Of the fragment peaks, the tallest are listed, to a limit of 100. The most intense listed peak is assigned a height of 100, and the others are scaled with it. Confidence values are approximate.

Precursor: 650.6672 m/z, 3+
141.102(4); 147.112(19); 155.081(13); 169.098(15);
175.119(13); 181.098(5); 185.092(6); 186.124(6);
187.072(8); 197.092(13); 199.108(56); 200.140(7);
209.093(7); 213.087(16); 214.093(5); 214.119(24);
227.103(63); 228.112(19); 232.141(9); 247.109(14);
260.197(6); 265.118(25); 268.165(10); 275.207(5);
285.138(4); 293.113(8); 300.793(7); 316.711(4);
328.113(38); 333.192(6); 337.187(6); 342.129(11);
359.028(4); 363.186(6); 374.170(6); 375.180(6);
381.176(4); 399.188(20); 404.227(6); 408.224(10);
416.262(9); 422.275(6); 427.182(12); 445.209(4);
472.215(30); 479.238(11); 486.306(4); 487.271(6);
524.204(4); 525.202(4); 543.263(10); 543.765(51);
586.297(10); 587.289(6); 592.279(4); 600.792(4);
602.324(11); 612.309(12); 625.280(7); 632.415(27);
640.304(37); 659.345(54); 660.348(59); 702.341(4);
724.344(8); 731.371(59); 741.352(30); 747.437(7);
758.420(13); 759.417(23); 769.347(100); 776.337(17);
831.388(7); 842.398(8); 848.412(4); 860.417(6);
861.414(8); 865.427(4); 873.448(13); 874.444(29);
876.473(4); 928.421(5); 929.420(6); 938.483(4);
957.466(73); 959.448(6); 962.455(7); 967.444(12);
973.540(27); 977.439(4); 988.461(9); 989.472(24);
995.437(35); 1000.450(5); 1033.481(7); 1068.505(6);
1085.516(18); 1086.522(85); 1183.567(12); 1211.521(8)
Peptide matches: {"EYVAKEEQPEDPLFKK": "very likely, 90%"}
Modifications: none
Chemical formula: C89H136N20O29
Error: +0.8 ppm
Explained intensity: 10%
Bonds covered: 8 of 15
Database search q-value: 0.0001
Protein: Dehydrogenase/reductase SDR family member 1 (Dhrs1, F7F1T8)
Taxon: Rattus norvegicus
Residues the ladder does not order: E1-Y2, V3-Q8, P12-L13
Explained peaks:
y1 147.112
y2 275.207
y3 422.275
y5 632.415
y5 2+ 316.711
y6 747.437
y7 876.473
y8 973.540
y8 2+ 487.271
b2 293.113
b3-H2O 374.170
b4-H2O 445.209
b6-H2O 702.341
b7-H2O 831.388
b8-H2O 959.448
a2 265.118
Apparently also in the isolation window: RGEEPAEPEPEPTEAWK [z=3] - y2 333.192, y3 404.227, b4 472.215, b6 640.304, y6 731.371, b7 769.347, y7 860.417, y8 957.466, b9 995.437, y10 1183.567

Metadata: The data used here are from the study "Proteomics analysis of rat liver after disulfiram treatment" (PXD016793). The sample comes from Rattus norvegicus. The proteins underwent trypsin digestion. Fragment spectra were generated by HCD and measured on Q Exactive.